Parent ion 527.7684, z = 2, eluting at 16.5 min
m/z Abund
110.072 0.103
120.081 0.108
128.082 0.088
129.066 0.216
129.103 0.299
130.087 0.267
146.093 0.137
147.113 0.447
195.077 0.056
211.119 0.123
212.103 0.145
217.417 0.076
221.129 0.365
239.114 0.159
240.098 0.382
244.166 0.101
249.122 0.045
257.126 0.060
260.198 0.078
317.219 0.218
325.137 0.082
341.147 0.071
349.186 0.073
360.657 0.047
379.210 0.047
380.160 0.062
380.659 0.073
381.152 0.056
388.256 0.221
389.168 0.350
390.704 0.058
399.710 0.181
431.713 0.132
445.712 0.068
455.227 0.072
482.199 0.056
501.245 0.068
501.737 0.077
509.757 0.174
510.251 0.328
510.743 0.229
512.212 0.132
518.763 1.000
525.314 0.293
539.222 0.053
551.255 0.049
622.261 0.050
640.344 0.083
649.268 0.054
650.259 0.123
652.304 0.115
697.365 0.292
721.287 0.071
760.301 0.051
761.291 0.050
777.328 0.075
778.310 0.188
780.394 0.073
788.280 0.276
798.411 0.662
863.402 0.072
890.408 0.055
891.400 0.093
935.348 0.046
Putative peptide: QQTGDHAGIK
Posterior probability: 99%
Molecular formula: C43H71N15O16
Monoisotopic mass: 1053.5203 Da
Bonds covered: 8 of 9
Species: Homo sapiens
Observed mass: 1053.522 Da
Peptide ends: one end was not made by the enzyme
Ion assignments:
y1 147.113
y2 260.198
y3 317.219
y4 388.256
y5 525.314
y6 640.344
y7 697.365
y7²⁺ 349.186
y8 798.411
y8²⁺ 399.710
b2 257.126
y1-H2O 129.103
y1-NH3 130.087
y8-H2O 780.394
y8-H2O²⁺ 390.704
y9-NH3²⁺ 455.227
b2-H2O 239.114
b2-NH3 240.098
b3-NH3 341.147
b5-H2O 512.212
b6-H2O 649.268
b6-NH3 650.259
b6-H2O²⁺ 325.137
b7-NH3 721.287
b7-H2O²⁺ 360.657
b8-H2O 777.328
b8-NH3 778.310
b8-H2O²⁺ 389.168
b9-H2O 890.408
b9-NH3 891.400
b9-H2O²⁺ 445.712
precursor-H2O²⁺ 518.763
AG internal 129.066
HAGI internal 379.210
GDHA internal 381.152
H immonium 110.072

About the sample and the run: Taxonomy: Homo sapiens. Proteolytic enzyme: trypsin. Mass spectrometer Q Exactive, fragmentation HCD.